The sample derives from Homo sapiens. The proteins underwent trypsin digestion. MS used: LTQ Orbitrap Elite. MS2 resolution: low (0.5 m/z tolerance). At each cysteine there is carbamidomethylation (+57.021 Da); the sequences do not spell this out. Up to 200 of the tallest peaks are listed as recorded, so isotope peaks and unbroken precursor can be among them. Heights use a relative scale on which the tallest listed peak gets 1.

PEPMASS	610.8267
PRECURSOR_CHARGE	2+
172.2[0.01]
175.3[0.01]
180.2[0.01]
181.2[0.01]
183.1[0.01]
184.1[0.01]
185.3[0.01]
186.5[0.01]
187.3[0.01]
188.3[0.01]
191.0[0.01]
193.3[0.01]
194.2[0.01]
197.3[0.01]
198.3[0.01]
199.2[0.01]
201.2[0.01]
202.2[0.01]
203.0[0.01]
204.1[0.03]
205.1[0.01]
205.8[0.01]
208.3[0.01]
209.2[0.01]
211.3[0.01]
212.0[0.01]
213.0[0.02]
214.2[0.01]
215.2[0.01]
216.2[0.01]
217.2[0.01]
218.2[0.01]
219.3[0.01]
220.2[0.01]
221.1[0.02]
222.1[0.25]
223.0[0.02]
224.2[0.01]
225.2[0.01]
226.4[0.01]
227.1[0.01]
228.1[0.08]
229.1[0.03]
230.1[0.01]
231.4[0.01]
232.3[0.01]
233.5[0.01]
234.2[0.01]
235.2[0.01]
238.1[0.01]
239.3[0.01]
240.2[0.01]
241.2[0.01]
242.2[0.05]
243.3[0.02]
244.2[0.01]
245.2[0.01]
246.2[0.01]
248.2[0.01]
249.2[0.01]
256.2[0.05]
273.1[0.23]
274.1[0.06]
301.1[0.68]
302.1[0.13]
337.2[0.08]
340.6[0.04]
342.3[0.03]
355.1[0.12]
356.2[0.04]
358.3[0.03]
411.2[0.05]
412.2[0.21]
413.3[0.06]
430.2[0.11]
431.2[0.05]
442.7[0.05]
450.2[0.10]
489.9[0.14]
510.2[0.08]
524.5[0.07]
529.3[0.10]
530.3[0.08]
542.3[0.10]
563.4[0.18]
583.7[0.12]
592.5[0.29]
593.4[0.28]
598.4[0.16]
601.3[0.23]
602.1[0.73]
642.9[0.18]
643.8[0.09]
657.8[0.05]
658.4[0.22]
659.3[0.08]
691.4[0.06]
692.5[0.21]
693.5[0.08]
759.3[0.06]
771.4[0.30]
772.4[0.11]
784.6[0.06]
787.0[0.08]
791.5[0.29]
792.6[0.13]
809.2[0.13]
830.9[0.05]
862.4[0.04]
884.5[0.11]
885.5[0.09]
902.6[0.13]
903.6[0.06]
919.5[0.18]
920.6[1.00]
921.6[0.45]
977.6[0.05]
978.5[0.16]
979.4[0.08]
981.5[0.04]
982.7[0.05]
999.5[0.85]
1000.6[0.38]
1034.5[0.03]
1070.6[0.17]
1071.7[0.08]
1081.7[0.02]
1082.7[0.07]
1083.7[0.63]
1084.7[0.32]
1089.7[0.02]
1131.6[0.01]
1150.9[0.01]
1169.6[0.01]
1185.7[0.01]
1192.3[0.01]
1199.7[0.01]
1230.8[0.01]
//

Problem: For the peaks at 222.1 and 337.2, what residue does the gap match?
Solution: The distance between the peaks is 115.1, which fits the residue mass of aspartate (D), 115.0.

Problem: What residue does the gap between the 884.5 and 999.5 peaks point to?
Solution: Observed 115.0, residue mass 115.0, matched to aspartate (D).

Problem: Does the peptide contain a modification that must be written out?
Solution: Yes, the peptide has a SILAC label on K10.

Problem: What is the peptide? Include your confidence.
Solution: HYEVEILDAK[Label:2H(4)] - almost certain, 99%

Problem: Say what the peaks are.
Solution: 222.1 = y2 | 273.1 = a2 | 301.1 = b2 | 337.2 = y3 | 412.2 = b3-H2O | 413.3 = b3-H2O iso1 | 430.2 = b3 | 431.2 = b3 iso1 | 450.2 = y4 | 529.3 = b4 | 542.3 = y9++ | 563.4 = y5 | 602.1 = p-H2O++ | 658.4 = b5 | 659.3 = b5 iso1 | 692.5 = y6 | 693.5 = y6 iso1 | 771.4 = b6 | 772.4 = b6 iso1 | 791.5 = y7 | 792.6 = y7 iso1 | 884.5 = b7 | 902.6 = y8-H2O | 920.6 = y8 | 921.6 = y8 iso1 | 981.5 = b8-H2O | 999.5 = b8 | 1000.6 = b8 iso1 | 1070.6 = b9 | 1071.7 = b9 iso1 | 1083.7 = y9 | 1084.7 = y9 iso1